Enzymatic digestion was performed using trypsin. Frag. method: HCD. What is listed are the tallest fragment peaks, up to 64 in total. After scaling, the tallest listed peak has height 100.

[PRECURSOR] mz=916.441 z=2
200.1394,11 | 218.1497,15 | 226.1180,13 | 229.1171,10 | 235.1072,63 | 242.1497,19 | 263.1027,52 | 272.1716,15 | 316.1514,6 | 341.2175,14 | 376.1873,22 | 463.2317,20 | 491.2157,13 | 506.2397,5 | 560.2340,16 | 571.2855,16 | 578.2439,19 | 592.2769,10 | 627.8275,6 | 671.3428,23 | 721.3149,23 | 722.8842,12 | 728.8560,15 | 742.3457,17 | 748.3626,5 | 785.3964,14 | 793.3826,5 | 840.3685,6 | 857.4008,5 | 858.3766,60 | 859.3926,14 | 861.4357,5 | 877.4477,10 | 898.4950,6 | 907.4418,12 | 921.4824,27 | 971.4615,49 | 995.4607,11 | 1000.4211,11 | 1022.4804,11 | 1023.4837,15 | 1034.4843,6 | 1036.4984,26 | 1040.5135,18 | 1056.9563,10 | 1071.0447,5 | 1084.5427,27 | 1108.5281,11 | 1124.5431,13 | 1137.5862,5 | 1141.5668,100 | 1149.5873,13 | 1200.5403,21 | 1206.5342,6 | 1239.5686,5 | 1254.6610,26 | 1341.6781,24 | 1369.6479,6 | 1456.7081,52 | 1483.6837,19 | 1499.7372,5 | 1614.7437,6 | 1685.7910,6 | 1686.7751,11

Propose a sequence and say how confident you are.
DFIDSLGLLHEQ[Deamidated]NMAK
Confidence in the match: probable
Not ruled out: none

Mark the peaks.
{"218.1497": "y2", "463.2317": "y4", "592.2769": "y5", "721.3149": "y6", "858.3766": "y7", "971.4615": "y8", "1084.5427": "y9", "1141.5668": "y10", "571.2855": "y10++", "1254.6610": "y11", "627.8275": "y11++", "1341.6781": "y12", "671.3428": "y12++", "1456.7081": "y13", "728.8560": "y13++", "785.3964": "y14++", "263.1027": "b2", "376.1873": "b3", "491.2157": "b4", "578.2439": "b5", "861.4357": "b8", "1369.6479": "b12", "742.3457": "b13++", "1614.7437": "b14", "1685.7910": "b15", "200.1394": "y2-H2O", "840.3685": "y7-H2O", "1124.5431": "y10-NH3", "560.2340": "b5-H2O", "235.1072": "a2", "907.4418": "precursor-H2O++", "229.1171": "internal ID", "316.1514": "internal IDS"}

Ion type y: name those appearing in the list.
y2, y4, y5, y6, y7, y8, y9, y10, y11, y12, y13 and y14.

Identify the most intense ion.
The ion y10 accounts for m/z 1141.5668: the last 10 residues (GLLHEQNMAK), charge 1+.

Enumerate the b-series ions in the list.
b2, b3, b4, b5, b8, b12, b13, b14 and b15.